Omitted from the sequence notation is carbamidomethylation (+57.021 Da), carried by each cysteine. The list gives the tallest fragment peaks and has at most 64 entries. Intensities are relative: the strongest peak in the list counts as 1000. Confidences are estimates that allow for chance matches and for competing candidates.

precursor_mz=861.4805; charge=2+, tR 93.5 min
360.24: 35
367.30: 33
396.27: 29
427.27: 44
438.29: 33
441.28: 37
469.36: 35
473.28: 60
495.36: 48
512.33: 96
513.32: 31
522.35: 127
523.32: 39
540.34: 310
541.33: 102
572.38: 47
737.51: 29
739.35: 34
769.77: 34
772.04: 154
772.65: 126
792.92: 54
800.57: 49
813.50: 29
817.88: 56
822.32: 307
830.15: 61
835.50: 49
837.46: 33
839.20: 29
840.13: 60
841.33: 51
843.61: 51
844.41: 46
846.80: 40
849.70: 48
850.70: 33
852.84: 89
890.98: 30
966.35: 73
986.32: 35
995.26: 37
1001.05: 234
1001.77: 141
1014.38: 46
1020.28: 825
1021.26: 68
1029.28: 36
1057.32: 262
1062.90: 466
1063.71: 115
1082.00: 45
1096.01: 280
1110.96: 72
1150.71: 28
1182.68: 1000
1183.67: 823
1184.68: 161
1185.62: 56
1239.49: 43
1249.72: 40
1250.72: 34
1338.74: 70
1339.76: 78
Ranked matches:
1) LAGAAGVPAEEAIVLANR	almost certain, 99%
Precursor error: -0.4 ppm | Cleavages seen: 7 of 17 | Source protein: FRAS1-related extracellular matrix protein 2 (FREM2, Q5SZK8) | Position in protein: 60-77 | Species: Homo sapiens | Measured neutral mass: 1720.946 Da
Peak labels:
360.24: 35 <y(3)>
367.30: 33 <unknown>
396.27: 29 <unknown>
427.27: 44 <unknown>
438.29: 33 <unknown>
441.28: 37 <b(6)>
469.36: 35 <unknown>
473.28: 60 <y(4)>
495.36: 48 <unknown>
512.33: 96 <a(7)>
513.32: 31 <unknown>
522.35: 127 <b(7)-H2O>
523.32: 39 <b(7)-H2O M+1>
540.34: 310 <b(7)>
541.33: 102 <b(7) M+1>
572.38: 47 <y(5)>
737.51: 29 <unknown>
739.35: 34 <unknown>
769.77: 34 <unknown>
772.04: 154 <unknown>
772.65: 126 <unknown>
792.92: 54 <unknown>
800.57: 49 <unknown>
813.50: 29 <unknown>
817.88: 56 <unknown>
822.32: 307 <unknown>
830.15: 61 <unknown>
835.50: 49 <unknown>
837.46: 33 <b(10)>
839.20: 29 <unknown>
840.13: 60 <unknown>
841.33: 51 <unknown>
843.61: 51 <unknown>
844.41: 46 <unknown>
846.80: 40 <unknown>
849.70: 48 <unknown>
850.70: 33 <unknown>
852.84: 89 <unknown>
890.98: 30 <unknown>
966.35: 73 <unknown>
986.32: 35 <unknown>
995.26: 37 <unknown>
1001.05: 234 <unknown>
1001.77: 141 <unknown>
1014.38: 46 <unknown>
1020.28: 825 <unknown>
1021.26: 68 <unknown>
1029.28: 36 <unknown>
1057.32: 262 <unknown>
1062.90: 466 <unknown>
1063.71: 115 <unknown>
1082.00: 45 <unknown>
1096.01: 280 <unknown>
1110.96: 72 <unknown>
1150.71: 28 <b(13)>
1182.68: 1000 <y(11)>
1183.67: 823 <y(11) M+1>
1184.68: 161 <unknown>
1185.62: 56 <unknown>
1239.49: 43 <unknown>
1249.72: 40 <b(14)>
1250.72: 34 <b(14) M+1>
1338.74: 70 <y(13)>
1339.76: 78 <unknown>

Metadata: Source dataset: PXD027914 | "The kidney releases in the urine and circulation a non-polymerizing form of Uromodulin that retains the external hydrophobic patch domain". This one is from Homo sapiens. Experimental condition: method: Orbitrap Fusion Lumos, trypsin digest, CID. Proteins were subjected to digestion with trypsin. Fragmentation mode: CID. Fragment m/z values are accurate only to about 0.5.